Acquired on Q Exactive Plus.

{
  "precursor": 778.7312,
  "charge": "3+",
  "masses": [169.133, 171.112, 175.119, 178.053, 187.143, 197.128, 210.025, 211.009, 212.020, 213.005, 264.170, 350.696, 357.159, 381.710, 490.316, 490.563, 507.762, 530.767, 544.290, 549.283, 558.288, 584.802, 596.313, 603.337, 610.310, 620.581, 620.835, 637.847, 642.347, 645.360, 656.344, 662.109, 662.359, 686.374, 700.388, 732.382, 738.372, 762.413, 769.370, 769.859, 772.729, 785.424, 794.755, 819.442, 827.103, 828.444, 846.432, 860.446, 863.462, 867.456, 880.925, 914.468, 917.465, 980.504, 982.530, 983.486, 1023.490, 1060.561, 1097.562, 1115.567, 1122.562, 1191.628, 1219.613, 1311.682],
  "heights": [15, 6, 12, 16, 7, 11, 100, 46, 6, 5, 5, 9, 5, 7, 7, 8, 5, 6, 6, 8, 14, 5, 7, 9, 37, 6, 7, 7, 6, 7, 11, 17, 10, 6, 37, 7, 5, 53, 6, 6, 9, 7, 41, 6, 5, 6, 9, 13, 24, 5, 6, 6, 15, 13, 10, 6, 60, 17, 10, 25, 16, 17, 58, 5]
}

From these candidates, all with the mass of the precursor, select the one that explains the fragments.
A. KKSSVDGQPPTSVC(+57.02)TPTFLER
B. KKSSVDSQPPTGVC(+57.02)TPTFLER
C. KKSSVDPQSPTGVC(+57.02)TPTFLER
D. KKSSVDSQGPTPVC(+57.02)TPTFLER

D, i.e. KKSSVDSQGPTPVC(+57.02)TPTFLER.

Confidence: very high
Peaks accounted for: internal PV-CO 169.133; y1 175.119; internal PV 197.128; internal PVC(+57.02) 357.159; y6^2+ 381.710; b10^2+ 507.762; b11-H2O^2+ 549.283; b11^2+ 558.288; y10^2+ 610.310; b6 645.360; b13^2+ 656.344; b7 732.382; y6 762.413; parent-H2O^3+ 772.729; y7-NH3 846.432; b8 860.446; y7 863.462; b9 917.465; y8 1023.490; b11-H2O 1097.562; b11 1115.567; y9 1122.562; y10 1219.613; b13 1311.682